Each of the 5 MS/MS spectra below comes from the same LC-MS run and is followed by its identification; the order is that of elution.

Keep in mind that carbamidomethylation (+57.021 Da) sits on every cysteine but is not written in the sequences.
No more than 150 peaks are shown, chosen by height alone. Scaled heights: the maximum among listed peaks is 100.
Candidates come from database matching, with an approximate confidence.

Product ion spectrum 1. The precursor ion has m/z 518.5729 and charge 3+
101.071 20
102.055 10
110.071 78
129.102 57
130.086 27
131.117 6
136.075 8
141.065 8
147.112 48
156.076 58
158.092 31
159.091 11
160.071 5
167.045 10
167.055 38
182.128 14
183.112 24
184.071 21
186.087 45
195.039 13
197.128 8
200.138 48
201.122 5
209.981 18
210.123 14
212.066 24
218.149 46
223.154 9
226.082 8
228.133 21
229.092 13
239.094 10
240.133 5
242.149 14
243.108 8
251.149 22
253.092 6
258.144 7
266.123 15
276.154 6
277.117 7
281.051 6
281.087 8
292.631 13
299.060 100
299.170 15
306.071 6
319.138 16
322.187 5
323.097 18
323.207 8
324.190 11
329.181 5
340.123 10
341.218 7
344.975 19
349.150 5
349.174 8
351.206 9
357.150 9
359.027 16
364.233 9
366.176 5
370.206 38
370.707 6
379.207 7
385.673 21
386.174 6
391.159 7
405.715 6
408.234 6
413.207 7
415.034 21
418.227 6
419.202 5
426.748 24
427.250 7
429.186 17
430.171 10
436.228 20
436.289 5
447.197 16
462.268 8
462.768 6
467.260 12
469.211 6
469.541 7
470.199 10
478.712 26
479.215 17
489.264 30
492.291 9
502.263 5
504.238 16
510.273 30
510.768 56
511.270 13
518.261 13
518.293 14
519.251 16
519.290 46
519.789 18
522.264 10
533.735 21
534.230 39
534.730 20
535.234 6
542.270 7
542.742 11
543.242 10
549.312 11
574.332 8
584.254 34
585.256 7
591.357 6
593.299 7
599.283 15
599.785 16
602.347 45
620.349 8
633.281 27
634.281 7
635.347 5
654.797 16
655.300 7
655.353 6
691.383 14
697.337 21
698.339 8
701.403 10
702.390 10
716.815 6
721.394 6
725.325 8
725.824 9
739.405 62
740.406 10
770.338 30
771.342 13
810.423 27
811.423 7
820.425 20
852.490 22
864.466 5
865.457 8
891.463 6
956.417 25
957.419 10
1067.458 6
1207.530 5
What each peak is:
m/z 101.07: Imm-Q
m/z 102.06: Imm-E
m/z 110.07: Imm-H
m/z 129.10: y(1)-H2O
m/z 130.09: y(1)-NH3
m/z 147.11: y(1)
m/z 159.09: Imm-W
m/z 212.07: b(2)-NH3
m/z 229.09: b(2)
m/z 258.14: y(2)-H2O
m/z 276.15: y(2)
m/z 340.12: b(3)-NH3
m/z 357.15: b(3)
m/z 370.21: internal QLQ
m/z 385.67: y(6)++
m/z 386.17: y(6)++ M+1
m/z 470.20: y(7)-NH3++
m/z 478.71: y(7)++
m/z 479.22: y(7)++ M+1
m/z 504.24: y(4)
m/z 533.74: y(8)-H2O++
m/z 534.23: y(8)-NH3++
m/z 534.73: y(8)-NH3++ M+1
m/z 535.23: y(8)-NH3++ M+2
m/z 542.74: y(8)++
m/z 543.24: y(8)++ M+1
m/z 599.28: y(9)++
m/z 599.79: y(9)++ M+1
m/z 633.28: y(5)
m/z 634.28: y(5) M+1
m/z 654.80: y(10)-NH3++
m/z 655.30: y(10)-NH3++ M+1
m/z 770.34: y(6)
m/z 771.34: y(6) M+1
m/z 956.42: y(7)
m/z 957.42: y(7) M+1
m/z 1067.46: y(8)-NH3
Putative peptide: NNQLQWHENNEK
Match confidence: 0.99
Backbone bonds with an ion: 9 of 11
Protein: Major antigen-like (LOC116302485, A0A6P8ILG1)
Likely also present: NALHLAAEAK [z=2] - b(2) 186.09, y(2) 218.15, b(3) 299.17, y(4) 418.23, b(4) 436.23, y(5) 489.26, b(5) 549.31, y(6) 602.35, b(6) 620.35, b(7) 691.38, y(7) 739.41, b(8) 820.43, y(8) 852.49, b(9) 891.46

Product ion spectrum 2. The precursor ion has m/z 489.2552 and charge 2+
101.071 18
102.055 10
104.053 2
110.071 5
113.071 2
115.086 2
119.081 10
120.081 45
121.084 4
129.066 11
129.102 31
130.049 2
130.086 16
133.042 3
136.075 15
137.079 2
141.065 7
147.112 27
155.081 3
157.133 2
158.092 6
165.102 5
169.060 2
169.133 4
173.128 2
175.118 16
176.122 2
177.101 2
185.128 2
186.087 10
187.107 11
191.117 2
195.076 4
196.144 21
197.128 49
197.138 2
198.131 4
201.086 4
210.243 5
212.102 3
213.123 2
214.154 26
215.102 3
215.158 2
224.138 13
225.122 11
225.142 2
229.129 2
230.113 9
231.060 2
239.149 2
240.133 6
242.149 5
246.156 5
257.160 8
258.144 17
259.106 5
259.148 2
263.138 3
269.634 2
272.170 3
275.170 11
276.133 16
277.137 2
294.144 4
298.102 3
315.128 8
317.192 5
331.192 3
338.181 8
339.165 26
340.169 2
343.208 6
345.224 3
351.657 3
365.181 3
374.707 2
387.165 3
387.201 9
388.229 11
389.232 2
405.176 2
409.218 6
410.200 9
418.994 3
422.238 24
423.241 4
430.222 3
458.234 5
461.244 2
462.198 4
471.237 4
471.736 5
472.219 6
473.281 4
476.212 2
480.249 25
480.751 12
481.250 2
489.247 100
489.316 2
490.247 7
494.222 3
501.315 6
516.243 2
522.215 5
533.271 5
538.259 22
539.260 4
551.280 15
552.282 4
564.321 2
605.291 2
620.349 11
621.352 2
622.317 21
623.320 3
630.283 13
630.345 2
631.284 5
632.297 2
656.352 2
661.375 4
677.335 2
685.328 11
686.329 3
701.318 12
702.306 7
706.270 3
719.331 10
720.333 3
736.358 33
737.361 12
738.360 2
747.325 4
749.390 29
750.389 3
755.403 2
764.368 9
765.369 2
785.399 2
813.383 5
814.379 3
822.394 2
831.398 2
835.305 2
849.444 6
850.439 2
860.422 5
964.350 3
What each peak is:
m/z 101.07: a(1)
m/z 102.06: Imm-E
m/z 120.08: Imm-F
m/z 121.08: Imm-F M+1
m/z 129.10: y(1)-H2O
m/z 130.09: y(1)-NH3
m/z 147.11: y(1)
m/z 158.09: internal NA-CO
m/z 186.09: internal NA
m/z 201.09: internal AE
m/z 214.15: a(2)
m/z 215.16: a(2) M+1
m/z 224.14: b(2)-H2O
m/z 225.12: b(2)-NH3
m/z 225.14: b(2)-H2O M+1
m/z 242.15: b(2)
m/z 257.16: y(2)-H2O
m/z 258.14: y(2)-NH3
m/z 259.15: y(2)-NH3 M+1
m/z 275.17: y(2)
m/z 276.13: internal FQ
m/z 277.14: internal FQ M+1
m/z 315.13: internal NAE
m/z 338.18: b(3)-H2O
m/z 339.17: b(3)-NH3
m/z 340.17: b(3)-NH3 M+1
m/z 387.17: internal EFQ-H2O
m/z 405.18: internal EFQ
m/z 409.22: b(4)-H2O
m/z 410.20: b(4)-NH3
m/z 422.24: y(3)
m/z 423.24: y(3) M+1
m/z 462.20: internal NAEF
m/z 476.21: internal AEFQ
m/z 480.25: precursor-H2O++
m/z 480.75: precursor-H2O++ M+1
m/z 481.25: precursor-H2O++ M+2
m/z 533.27: y(4)-H2O
m/z 538.26: b(5)-H2O
m/z 539.26: b(5)-H2O M+1
m/z 551.28: y(4)
m/z 552.28: y(4) M+1
m/z 605.29: y(5)-NH3
m/z 622.32: y(5)
m/z 623.32: y(5) M+1
m/z 685.33: b(6)-H2O
m/z 686.33: b(6)-H2O M+1
m/z 719.33: y(6)-NH3
m/z 720.33: y(6)-NH3 M+1
m/z 736.36: y(6)
m/z 737.36: y(6) M+1
m/z 738.36: y(6) M+2
m/z 813.38: b(7)-H2O
m/z 814.38: b(7)-H2O M+1
m/z 831.40: b(7)
m/z 849.44: y(7)
Putative peptide: QLNAEFQK
Match confidence: 0.99
Backbone bonds with an ion: 7 of 7
Protein: Leukocyte elastase inhibitor-like (LOC116293968, A0A6P8HXD8)

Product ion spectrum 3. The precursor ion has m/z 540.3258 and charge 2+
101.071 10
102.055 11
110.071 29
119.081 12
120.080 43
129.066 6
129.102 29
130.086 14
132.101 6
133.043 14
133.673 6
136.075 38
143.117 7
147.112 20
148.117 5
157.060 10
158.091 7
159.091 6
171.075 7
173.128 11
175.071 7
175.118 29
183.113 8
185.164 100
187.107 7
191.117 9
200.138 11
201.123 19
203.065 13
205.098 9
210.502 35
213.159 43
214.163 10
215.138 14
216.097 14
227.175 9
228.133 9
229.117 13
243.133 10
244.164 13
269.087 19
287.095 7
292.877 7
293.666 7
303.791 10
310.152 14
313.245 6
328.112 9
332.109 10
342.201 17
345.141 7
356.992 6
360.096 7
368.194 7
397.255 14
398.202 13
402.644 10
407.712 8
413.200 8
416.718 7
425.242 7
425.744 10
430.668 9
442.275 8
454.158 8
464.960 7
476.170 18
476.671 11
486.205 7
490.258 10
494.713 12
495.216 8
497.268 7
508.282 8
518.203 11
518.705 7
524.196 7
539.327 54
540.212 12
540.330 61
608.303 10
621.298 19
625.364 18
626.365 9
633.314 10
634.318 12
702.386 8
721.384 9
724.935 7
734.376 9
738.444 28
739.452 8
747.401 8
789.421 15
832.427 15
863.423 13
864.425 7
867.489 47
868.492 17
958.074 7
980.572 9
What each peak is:
m/z 102.06: Imm-E
m/z 110.07: Imm-H
m/z 129.10: y(1)-H2O
m/z 130.09: y(1)-NH3
m/z 147.11: y(1)
m/z 148.12: y(1) M+1
m/z 185.16: a(2)
m/z 213.16: b(2)
m/z 214.16: b(2) M+1
m/z 342.20: b(3)
m/z 397.26: y(3)
m/z 425.24: y(7)-H2O++
m/z 508.28: y(4)-H2O
m/z 625.36: y(5)
m/z 626.37: y(5) M+1
m/z 738.44: y(6)
m/z 739.45: y(6) M+1
m/z 867.49: y(7)
m/z 868.49: y(7) M+1
m/z 980.57: y(8)
Putative peptide: VLEIVEHLK
Match confidence: 0.99
Backbone bonds with an ion: 6 of 8
Protein: Uncharacterized protein LOC116301762 (LOC116301762, A0A6P8IJX0)

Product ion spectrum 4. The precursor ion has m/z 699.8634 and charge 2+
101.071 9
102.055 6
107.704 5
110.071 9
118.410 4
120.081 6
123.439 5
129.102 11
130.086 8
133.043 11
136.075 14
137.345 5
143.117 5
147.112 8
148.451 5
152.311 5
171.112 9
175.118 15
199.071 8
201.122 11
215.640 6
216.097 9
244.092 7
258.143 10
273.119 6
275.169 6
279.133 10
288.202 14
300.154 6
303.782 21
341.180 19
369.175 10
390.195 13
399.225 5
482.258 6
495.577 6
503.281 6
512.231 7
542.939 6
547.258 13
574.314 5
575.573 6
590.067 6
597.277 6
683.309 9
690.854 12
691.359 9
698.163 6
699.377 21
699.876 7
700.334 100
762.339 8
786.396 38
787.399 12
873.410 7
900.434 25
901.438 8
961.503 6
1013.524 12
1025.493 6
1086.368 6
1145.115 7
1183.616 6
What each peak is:
m/z 101.07: a(1)
m/z 129.10: y(1)-H2O
m/z 130.09: y(1)-NH3
m/z 147.11: y(1)
m/z 199.07: b(2)-NH3
m/z 216.10: b(2)
m/z 258.14: y(2)-NH3
m/z 273.12: b(3)
m/z 275.17: y(2)
m/z 300.15: internal DAL
m/z 369.18: b(4)-NH3
m/z 390.20: y(3)
m/z 482.26: b(5)-NH3
m/z 503.28: y(4)
m/z 512.23: internal PDALD
m/z 574.31: y(5)
m/z 690.85: precursor-H2O++
m/z 691.36: precursor-H2O++ M+1
m/z 786.40: y(7)
m/z 787.40: y(7) M+1
m/z 900.43: y(8)
m/z 901.44: y(8) M+1
m/z 1013.52: y(9)
m/z 1183.62: y(11)
Putative peptide: QSGLINPDALDQK
Match confidence: 0.99
Backbone bonds with an ion: 10 of 12
Protein: A disintegrin and metalloproteinase with thrombospondin motifs adt-1-like isoform X1 (LOC116297102, A0A6P8I8Z5)

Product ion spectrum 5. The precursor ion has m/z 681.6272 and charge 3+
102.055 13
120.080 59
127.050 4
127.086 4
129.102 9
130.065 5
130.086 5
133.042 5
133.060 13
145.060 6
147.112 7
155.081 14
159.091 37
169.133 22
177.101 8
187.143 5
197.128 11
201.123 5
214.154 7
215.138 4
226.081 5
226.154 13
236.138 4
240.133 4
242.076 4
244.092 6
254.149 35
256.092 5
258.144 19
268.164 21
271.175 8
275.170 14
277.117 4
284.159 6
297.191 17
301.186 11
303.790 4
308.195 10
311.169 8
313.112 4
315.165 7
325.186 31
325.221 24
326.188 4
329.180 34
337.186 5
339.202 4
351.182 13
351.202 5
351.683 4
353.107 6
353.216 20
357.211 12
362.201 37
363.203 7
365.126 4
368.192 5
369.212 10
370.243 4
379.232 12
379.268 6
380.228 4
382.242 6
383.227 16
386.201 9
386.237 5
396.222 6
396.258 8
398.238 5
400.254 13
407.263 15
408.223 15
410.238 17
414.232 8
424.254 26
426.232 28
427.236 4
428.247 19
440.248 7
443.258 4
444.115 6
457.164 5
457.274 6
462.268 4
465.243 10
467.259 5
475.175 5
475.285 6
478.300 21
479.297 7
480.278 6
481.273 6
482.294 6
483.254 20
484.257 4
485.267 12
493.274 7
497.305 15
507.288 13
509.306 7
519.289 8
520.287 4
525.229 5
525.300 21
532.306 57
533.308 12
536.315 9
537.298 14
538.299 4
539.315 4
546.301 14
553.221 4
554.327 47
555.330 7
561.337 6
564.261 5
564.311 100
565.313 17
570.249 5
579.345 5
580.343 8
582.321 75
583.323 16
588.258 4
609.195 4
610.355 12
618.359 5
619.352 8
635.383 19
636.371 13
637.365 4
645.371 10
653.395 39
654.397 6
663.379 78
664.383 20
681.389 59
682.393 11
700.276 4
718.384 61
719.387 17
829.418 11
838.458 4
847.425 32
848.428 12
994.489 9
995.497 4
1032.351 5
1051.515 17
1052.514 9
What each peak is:
m/z 102.06: Imm-E
m/z 120.08: Imm-F
m/z 127.05: b(2)-H2O
m/z 129.10: y(1)-H2O
m/z 130.09: y(1)-NH3
m/z 133.04: Imm-C(cam)
m/z 145.06: b(2)
m/z 147.11: y(1)
m/z 159.09: Imm-W
m/z 201.12: y(2)-NH3
m/z 256.09: b(3)-H2O
m/z 258.14: y(3)-NH3
m/z 275.17: y(3)
m/z 315.17: internal NSI
m/z 329.18: internal ISGA
m/z 351.18: y(7)-NH3++
m/z 351.68: y(7)-NH3++ M+1
m/z 362.20: y(4)
m/z 363.20: y(4) M+1
m/z 365.13: internal CGF
m/z 457.16: b(5)-H2O
m/z 457.27: y(5)-H2O
m/z 475.18: b(5)
m/z 475.29: y(5)
m/z 532.31: y(6)
m/z 533.31: y(6) M+1
m/z 570.25: b(6)-H2O
m/z 588.26: b(6)
m/z 700.28: b(7)-NH3
m/z 718.38: y(7)
m/z 719.39: y(7) M+1
m/z 829.42: y(8)-H2O
m/z 847.43: y(8)
m/z 848.43: y(8) M+1
m/z 994.49: y(9)
m/z 995.50: y(9) M+1
m/z 1032.35: b(10)-NH3
m/z 1051.52: y(10)
m/z 1052.51: y(10) M+1
Putative peptide: GSENSIEDCGFEWGISGAK
Match confidence: 0.99
Backbone bonds with an ion: 12 of 18

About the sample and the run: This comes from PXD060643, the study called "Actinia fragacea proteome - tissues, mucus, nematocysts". Taxon: Actinia fragacea. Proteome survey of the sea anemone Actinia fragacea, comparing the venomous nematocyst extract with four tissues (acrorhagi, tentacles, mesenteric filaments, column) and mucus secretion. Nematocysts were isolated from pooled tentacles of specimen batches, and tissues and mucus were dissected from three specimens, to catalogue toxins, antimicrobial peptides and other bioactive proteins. Cleavage enzyme: trypsin. Spectra were recorded on Q Exactive HF using HCD fragmentation.